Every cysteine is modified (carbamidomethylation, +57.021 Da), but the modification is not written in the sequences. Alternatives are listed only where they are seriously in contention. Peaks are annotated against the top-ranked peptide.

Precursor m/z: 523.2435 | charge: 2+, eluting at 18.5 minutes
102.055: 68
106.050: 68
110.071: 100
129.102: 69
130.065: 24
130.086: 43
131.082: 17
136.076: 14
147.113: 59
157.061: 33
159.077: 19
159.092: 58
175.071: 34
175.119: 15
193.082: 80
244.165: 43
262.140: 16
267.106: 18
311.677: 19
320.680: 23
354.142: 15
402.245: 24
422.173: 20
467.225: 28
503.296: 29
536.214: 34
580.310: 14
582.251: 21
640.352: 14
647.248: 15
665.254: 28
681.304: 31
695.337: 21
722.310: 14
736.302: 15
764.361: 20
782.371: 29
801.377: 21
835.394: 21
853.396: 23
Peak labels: 106.05: y1 +S, 193.08: y2 +S, 467.23: b4, 580.31: b5 +L, 695.34: b6 +D, 782.37: b7 +S, 175.07: y2-H2O, 764.36: b7-H2O, 835.39: b8-H2O, 354.14: int(SHE), 102.06: imm. E, 110.07: imm. H
Peptide matches:
1. ISHELDSASS (almost certain)
Molecular formula: C42H68N12O19
Calculated monoisotopic mass: 1044.4724 Da
Mass error: +0.1 ppm
Matched intensity: 39%
Cleavages seen: 6 of 9
Source protein: Osteopontin (SPP1, P10451)
Position in protein: 302-311
Termini: one end was not made by the enzyme
Residues whose order the peaks leave open: I1-E4

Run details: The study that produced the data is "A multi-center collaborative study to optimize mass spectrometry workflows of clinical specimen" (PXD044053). The material is from Homo sapiens. The peptides come from proteins digested with trypsin. Fragmentation used: HCD.